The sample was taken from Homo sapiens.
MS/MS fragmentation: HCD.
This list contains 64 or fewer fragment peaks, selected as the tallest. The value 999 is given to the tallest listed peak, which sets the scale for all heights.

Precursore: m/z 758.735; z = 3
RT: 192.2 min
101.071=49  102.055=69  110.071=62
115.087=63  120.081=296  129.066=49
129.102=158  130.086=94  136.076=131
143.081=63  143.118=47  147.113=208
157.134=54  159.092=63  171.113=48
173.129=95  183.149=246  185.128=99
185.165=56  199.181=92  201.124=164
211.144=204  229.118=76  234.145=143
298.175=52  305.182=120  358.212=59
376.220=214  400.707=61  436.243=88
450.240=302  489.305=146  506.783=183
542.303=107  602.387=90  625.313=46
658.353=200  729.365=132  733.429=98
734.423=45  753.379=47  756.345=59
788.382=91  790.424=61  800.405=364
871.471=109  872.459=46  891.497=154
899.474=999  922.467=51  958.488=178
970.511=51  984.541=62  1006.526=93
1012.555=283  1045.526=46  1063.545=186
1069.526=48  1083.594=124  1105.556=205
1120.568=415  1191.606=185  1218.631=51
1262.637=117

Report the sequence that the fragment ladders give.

Since the precursor at m/z 758.735 has charge 3+, its neutral mass is 2273.183 Da.

Stepping through the y ions from the C-terminus, beginning from water plus a proton (19.018):
y1 147.113: +128.095 = K
y2 234.145: +87.032 = S
y3 305.182: +71.037 = A
y4 376.220: +71.038 = A
y5 489.305: +113.085 = L/I
y6 602.387: +113.082 = L/I
y7 733.429: +131.042 = M
y9 891.497: +158.068 = perhaps A + S, or G + T (order unknown)
y10 1006.526: +115.029 = D
y11 1063.545: +57.019 = G
y12 1120.568: +57.023 = G
y13 1191.606: +71.038 = A
y14 1262.637: +71.031 = A
From the end of the y ladder to the whole peptide (MH+): 1011.55 = a gap that this step does not resolve

b ladder, starting at 1.007 for a proton, read from the N-terminus:
b2 201.124: +200.117 = perhaps L/I + S, or T + V (order unknown)
b? 729.365: +528.241 = a gap that this step does not resolve
b? 800.405: +71.040 = A
b? 899.474: +99.069 = V
b? 1012.555: +113.081 = L/I
b? 1083.594: +71.039 = A

Partial sequence: <200.117><528.241>AVLAAGGD<158.068>MLLAASK. L stands for leucine or isoleucine, which have the same mass.

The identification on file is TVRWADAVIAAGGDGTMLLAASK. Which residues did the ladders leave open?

200.117 Da is TV, whose residues add up to 200.116.
528.241 Da is RWAD, whose residues add up to 528.244.
158.068 Da is GT, whose residues add up to 158.069.
Whole peptide: calculated 2273.184 Da, measured 2273.183.

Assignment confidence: confident
Labelled peaks: 147.113 is y(1) +K, 234.145 is y(2) +S, 305.182 is y(3) +A, 376.220 is y(4) +A, 489.305 is y(5) +L, 602.387 is y(6) +L, 733.429 is y(7) +M, 891.497 is y(9) +GT, 1006.526 is y(10) +D, 1063.545 is y(11) +G, 1120.568 is y(12) +G, 1191.606 is y(13) +A, 1262.637 is y(14) +A, 201.124 is b(2) +TV, 729.365 is b(6), 800.405 is b(7) +A, 400.707 is b(7)++, 899.474 is b(8) +V, 450.240 is b(8)++, 1012.555 is b(9) +I, 506.783 is b(9)++, 1083.594 is b(10) +A, 542.303 is b(10)++, 129.102 is y(1)-H2O, 130.086 is y(1)-NH3, 358.212 is y(4)-H2O, 1045.526 is y(11)-H2O, 173.129 is a(2), 101.071 is internal AG-CO, 115.087 is internal AA-CO, 129.066 is internal AG, 143.081 is internal AA, 143.118 is internal AV-CO, 157.134 is internal IA-CO, 171.113 is internal AV, 185.128 is internal IA, 159.092 is imm W